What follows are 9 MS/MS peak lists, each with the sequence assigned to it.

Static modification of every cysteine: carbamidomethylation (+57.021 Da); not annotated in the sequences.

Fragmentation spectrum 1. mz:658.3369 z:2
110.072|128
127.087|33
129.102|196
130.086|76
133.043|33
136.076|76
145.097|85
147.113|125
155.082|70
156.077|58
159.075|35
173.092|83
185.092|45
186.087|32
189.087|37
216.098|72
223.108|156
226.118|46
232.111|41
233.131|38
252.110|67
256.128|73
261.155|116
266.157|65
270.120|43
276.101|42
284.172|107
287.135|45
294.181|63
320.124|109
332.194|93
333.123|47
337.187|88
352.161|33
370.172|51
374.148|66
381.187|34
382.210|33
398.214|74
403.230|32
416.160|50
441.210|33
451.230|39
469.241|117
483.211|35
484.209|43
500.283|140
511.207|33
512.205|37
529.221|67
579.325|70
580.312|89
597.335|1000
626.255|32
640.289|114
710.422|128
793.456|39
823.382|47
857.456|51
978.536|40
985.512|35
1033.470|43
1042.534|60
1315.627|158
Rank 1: ATTGGAM(+15.99)LPPAANK
Certainty: secure
Mods: oxidation on M7; Formula: C55H94N16O19S; Monoisotopic mass: 1314.6602 Da; Explained intensity: 58%
Explained peaks: 129.102 y1-H2O, 130.086 y1-NH3, 145.097 a2, 147.113 y1, 155.082 b2-H2O, 159.075 internal TG, 173.092 b2, 186.087 internal AN, 216.098 internal TGG, 256.128 b3-H2O, 261.155 y2, 276.101 internal GAM(+15.99), 287.135 internal TGGA, 332.194 y3, 333.123 internal GGAM(+15.99), 337.187 internal PPAA, 370.172 b5-H2O, 403.230 y4, 441.210 b6-H2O, 451.230 internal PPAAN, 500.283 y5, 580.312 y6-NH3, 597.335 y6, 710.422 y7, 793.456 y8-CH4SO, 857.456 y8, 978.536 y11-CH4SO, 985.512 y10, 1042.534 y11

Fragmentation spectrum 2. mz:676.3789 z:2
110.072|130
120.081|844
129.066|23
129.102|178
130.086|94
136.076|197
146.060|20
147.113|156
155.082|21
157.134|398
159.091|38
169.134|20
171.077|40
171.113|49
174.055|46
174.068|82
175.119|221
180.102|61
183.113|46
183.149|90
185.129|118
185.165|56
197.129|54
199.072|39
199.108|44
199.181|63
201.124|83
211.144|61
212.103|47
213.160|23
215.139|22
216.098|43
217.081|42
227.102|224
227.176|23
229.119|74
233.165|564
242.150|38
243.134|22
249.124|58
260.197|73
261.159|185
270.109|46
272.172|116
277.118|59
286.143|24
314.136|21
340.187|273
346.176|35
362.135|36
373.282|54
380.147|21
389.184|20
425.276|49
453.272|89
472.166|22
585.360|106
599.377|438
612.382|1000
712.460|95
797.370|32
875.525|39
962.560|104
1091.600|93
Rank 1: LFESYLPEIIK
Certainty: secure
Mods: none; Formula: C66H102N12O18; Monoisotopic mass: 1350.7435 Da; Explained intensity: 47%
Explained peaks: 120.081 immonium F, 129.102 y1-H2O, 130.086 y1-NH3, 136.076 immonium Y, 147.113 y1, 233.165 a2, 260.197 y2, 261.159 b2, 340.187 internal LPE, 362.135 internal ESY-H2O, 373.282 y3, 380.147 internal ESY, 453.272 internal LPEI, 599.377 y5, 712.460 y6, 875.525 y7, 962.560 y8, 1091.600 y9

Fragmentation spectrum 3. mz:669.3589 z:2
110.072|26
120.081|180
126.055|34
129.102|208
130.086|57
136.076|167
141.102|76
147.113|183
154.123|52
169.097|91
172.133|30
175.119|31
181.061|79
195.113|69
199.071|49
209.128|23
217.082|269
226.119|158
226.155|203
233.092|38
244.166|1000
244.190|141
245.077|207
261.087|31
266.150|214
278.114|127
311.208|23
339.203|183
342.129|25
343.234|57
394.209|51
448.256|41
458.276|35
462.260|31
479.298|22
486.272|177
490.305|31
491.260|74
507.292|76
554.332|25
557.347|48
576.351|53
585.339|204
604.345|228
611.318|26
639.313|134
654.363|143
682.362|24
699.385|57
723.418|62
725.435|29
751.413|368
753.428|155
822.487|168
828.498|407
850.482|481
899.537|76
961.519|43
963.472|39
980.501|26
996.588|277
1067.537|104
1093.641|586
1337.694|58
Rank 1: DEPPAPQIFVPK
Certainty: secure
Mods: none; Formula: C63H96N14O18; Monoisotopic mass: 1336.7027 Da; Explained intensity: 61%
Explained peaks: 120.081 immonium F, 129.102 y1-H2O, 130.086 y1-NH3, 147.113 y1, 217.082 a2, 226.155 y2-H2O, 244.166 y2, 245.077 b2, 266.150 internal PPA, 339.203 internal PQI, 342.129 b3, 343.234 y3, 394.209 internal PAPQ, 486.272 internal PQIF, 490.305 y4, 491.260 internal PPAPQ, 507.292 internal PAPQI, 585.339 internal PQIFV, 604.345 internal PPAPQI, 654.363 internal PAPQIF, 828.498 y7, 899.537 y8, 996.588 y9, 1093.641 y10

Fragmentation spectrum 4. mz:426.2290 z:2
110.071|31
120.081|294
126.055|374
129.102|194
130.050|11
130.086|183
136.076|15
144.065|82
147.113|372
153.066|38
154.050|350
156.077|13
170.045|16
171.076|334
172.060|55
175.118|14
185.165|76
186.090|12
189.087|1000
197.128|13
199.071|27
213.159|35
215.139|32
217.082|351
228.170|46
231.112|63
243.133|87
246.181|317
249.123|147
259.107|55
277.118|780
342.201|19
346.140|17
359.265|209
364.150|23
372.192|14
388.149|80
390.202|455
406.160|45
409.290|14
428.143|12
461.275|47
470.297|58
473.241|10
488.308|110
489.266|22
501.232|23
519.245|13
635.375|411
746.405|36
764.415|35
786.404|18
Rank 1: SEFELVK
Certainty: secure
Mods: none; Formula: C39H62N8O13; Monoisotopic mass: 850.4436 Da; Explained intensity: 78%
Explained peaks: 120.081 immonium F, 129.102 y1-H2O, 130.086 y1-NH3, 147.113 y1, 185.165 internal LV-CO, 189.087 a2, 199.071 b2-H2O, 213.159 internal LV, 215.139 internal EL-CO, 217.082 b2, 228.170 y2-H2O, 243.133 internal EL, 246.181 y2, 249.123 internal EF-CO, 259.107 internal EF-H2O, 277.118 internal EF, 342.201 internal ELV, 346.140 b3-H2O, 359.265 y3, 364.150 b3, 372.192 internal FEL-H2O, 388.149 internal EFE-H2O, 390.202 internal FEL, 406.160 internal EFE, 470.297 y4-H2O, 488.308 y4, 519.245 internal EFEL, 635.375 y5, 746.405 y6-H2O, 764.415 y6

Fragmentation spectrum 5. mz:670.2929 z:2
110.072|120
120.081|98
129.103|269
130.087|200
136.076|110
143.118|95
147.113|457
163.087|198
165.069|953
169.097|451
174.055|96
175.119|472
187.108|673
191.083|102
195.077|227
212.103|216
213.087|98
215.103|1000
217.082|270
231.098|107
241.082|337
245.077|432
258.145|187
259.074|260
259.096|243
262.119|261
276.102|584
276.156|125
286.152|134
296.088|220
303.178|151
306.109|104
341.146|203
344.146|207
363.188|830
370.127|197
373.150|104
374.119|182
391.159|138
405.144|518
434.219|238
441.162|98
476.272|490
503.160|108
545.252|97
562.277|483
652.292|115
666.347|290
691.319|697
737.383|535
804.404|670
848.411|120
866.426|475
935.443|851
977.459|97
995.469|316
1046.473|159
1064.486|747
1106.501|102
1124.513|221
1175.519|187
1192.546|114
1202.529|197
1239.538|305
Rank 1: M(+15.99)QEMLEQMQR
Certainty: secure
Mods: oxidation on M1; Formula: C52H90N16O19S3; Monoisotopic mass: 1338.5730 Da; Explained intensity: 35%
Explained peaks: 175.119 y1, 212.103 b2-CH4SO, 259.074 b2-NH3, 276.102 b2, 286.152 y2-NH3, 303.178 y2, 341.146 b3-CH4SO, 405.144 b3, 434.219 y3, 545.252 y4-NH3, 562.277 y4, 691.319 y5, 804.404 y6, 935.443 y7, 1046.473 y8-H2O, 1064.486 y8, 1175.519 y9-NH3, 1192.546 y9

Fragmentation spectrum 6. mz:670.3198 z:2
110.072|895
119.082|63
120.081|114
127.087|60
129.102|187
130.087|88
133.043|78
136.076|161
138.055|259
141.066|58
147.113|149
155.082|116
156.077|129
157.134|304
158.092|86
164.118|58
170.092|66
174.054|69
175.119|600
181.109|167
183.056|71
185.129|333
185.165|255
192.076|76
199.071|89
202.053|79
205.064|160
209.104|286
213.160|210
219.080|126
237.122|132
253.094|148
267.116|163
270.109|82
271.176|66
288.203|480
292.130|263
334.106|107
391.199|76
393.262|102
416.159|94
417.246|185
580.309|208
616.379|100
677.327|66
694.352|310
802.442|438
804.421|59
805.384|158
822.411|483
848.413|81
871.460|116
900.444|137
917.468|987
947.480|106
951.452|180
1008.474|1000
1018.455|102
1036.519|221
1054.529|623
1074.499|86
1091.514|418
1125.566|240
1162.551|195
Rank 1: LAM(+15.99)GEQNYELR
Certainty: secure
Mods: oxidation on M3; Formula: C56H90N16O20S; Monoisotopic mass: 1338.6238 Da; Explained intensity: 39%
Explained peaks: 136.076 immonium Y, 157.134 a2, 158.092 y1-NH3, 175.119 y1, 185.129 b2, 271.176 y2-NH3, 288.203 y2, 334.106 internal M(+15.99)GE, 417.246 y3, 580.309 y4, 677.327 y5-NH3, 694.352 y5, 805.384 y6-NH3, 822.411 y6, 951.452 y7, 1008.474 y8, 1091.514 y9-CH4SO, 1162.551 y10-CH4SO

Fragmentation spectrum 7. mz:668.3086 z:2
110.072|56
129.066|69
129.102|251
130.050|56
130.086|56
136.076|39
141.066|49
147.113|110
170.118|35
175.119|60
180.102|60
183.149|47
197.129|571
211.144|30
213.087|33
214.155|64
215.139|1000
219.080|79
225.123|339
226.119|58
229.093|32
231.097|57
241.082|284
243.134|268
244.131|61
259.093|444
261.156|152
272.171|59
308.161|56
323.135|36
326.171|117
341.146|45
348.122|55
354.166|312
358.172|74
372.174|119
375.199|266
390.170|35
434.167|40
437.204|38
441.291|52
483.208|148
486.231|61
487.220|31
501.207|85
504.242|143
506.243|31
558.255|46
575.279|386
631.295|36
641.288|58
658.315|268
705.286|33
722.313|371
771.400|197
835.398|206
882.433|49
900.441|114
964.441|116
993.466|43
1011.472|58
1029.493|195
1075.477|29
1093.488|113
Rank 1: ELEEIM(+15.99)AENNK
Certainty: secure
Mods: oxidation on M6; Formula: C54H90N14O23S; Monoisotopic mass: 1334.6024 Da; Explained intensity: 73%
Explained peaks: 129.102 y1-H2O, 130.086 y1-NH3, 147.113 y1, 215.139 a2, 219.080 internal M(+15.99)A, 225.123 b2-H2O, 229.093 internal NN, 231.097 internal EE-CO, 241.082 internal EE-H2O, 243.134 b2, 244.131 y2-NH3, 259.093 internal EE, 261.156 y2, 348.122 internal M(+15.99)AE, 354.166 b3-H2O, 358.172 y3-NH3, 372.174 b3, 375.199 y3, 390.170 internal EIM(+15.99), 483.208 b4-H2O, 486.231 y4-H2O, 487.220 y4-NH3, 504.242 y4, 558.255 y5-NH3, 575.279 y5, 658.315 y6-CH4SO, 705.286 y6-NH3, 722.313 y6, 771.400 y7-CH4SO, 835.398 y7, 900.441 y8-CH4SO, 964.441 y8, 1093.488 y9

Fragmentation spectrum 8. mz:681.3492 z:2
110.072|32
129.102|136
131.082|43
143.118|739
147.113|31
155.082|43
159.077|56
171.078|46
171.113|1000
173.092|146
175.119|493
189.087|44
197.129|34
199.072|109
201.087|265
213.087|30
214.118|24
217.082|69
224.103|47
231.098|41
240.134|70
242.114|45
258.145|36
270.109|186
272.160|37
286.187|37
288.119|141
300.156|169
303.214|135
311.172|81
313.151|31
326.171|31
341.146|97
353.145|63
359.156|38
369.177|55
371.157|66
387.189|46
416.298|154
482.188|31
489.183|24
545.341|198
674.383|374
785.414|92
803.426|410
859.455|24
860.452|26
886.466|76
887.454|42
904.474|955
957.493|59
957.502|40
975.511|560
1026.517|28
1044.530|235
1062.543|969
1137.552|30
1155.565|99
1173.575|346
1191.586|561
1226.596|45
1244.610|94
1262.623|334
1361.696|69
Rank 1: VAESATEEEIKR
Certainty: secure
Mods: none; Formula: C56H96N16O23; Monoisotopic mass: 1360.6834 Da; Explained intensity: 89%
Explained peaks: 131.082 internal SA-CO, 143.118 a2, 155.082 internal AT-H2O, 159.077 internal SA, 171.113 b2, 173.092 internal AT, 175.119 y1, 189.087 internal ES-CO, 199.072 internal ES-H2O, 201.087 internal AE, 213.087 internal TE-H2O, 217.082 internal ES, 231.098 internal TE, 270.109 internal AES-H2O, 272.160 a3, 286.187 y2-NH3, 288.119 internal AES, 300.156 b3, 303.214 y2, 359.156 internal AESA, 369.177 b4-H2O, 387.189 b4, 416.298 y3, 489.183 internal TEEE, 545.341 y4, 674.383 y5, 785.414 y6-H2O, 803.426 y6, 886.466 y7-H2O, 887.454 y7-NH3, 904.474 y7, 957.502 y8-H2O, 975.511 y8, 1044.530 y9-H2O, 1062.543 y9, 1173.575 y10-H2O, 1191.586 y10, 1244.610 y11-H2O, 1262.623 y11, 1361.696 p

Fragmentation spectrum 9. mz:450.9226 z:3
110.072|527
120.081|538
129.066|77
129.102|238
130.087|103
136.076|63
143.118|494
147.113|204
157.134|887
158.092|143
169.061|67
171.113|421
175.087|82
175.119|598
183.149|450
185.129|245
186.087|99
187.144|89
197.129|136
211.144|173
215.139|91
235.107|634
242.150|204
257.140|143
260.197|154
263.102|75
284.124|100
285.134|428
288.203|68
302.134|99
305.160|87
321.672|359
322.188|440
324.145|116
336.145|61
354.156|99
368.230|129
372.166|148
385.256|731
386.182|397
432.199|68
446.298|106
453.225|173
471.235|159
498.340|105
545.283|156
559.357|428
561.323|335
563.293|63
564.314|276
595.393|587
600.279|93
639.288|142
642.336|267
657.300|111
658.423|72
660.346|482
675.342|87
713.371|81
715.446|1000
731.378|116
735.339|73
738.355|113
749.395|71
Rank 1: TFHPSSVPLPLR
Certainty: secure
Mods: none; Formula: C63H99N17O16; Monoisotopic mass: 1349.7456 Da; Explained intensity: 27%
Explained peaks: 110.072 immonium H, 120.081 immonium F, 158.092 y1-NH3, 175.119 y1, 288.203 y2, 368.230 y3-NH3, 385.256 y3, 386.182 b3, 498.340 y4, 595.393 y5, 639.288 b6-H2O, 657.300 b6, 738.355 b7-H2O

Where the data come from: Species listed for the study: Spodoptera frugiperda and Trichoplusia ni. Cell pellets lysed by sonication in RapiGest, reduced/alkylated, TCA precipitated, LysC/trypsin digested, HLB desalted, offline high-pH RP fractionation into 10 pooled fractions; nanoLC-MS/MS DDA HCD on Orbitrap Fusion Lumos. The digest was prepared with trypsin. Where isotope peaks gave a fragment's charge, it was converted to its singly charged m/z.